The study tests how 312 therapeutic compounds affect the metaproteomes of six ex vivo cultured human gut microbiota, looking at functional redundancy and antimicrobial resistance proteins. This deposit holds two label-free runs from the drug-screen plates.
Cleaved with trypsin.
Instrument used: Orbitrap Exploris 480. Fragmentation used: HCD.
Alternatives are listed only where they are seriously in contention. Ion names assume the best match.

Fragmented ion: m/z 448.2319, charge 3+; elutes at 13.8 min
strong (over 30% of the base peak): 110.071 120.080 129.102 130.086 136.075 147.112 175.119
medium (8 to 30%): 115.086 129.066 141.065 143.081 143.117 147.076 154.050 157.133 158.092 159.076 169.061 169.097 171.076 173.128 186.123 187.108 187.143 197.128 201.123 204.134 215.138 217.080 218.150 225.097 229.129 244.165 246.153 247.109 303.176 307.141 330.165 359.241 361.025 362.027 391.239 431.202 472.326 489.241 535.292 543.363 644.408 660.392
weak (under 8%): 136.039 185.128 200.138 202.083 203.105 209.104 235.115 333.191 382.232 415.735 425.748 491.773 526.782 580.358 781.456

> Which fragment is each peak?
175.119: y1 | 246.153: y2 | 359.241: y3 | 472.326: y4 | 543.363: y5 | 644.408: y6 | 781.456: y7 | 391.239: y7^2 | 491.773: y9^2 | 535.292: y10^2 | 158.092: y1-17 | 229.129: y2-17 | 382.232: y7-18^2 | 425.748: y8-18^2 | 526.782: y10-17^2 | 169.061: b2-18 | 159.076: a2 | 110.071: immonium H

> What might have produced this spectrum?
1) EGSSNSHTAILAR (strong)

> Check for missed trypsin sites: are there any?
It has none.

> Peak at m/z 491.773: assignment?
The peak at m/z 491.773 is assigned to y9^2, which represents the last 9 residues (NSHTAILAR), charge 2+.

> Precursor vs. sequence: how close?
Using the theoretical m/z of 448.2285, one obtains an error of +7.6 ppm.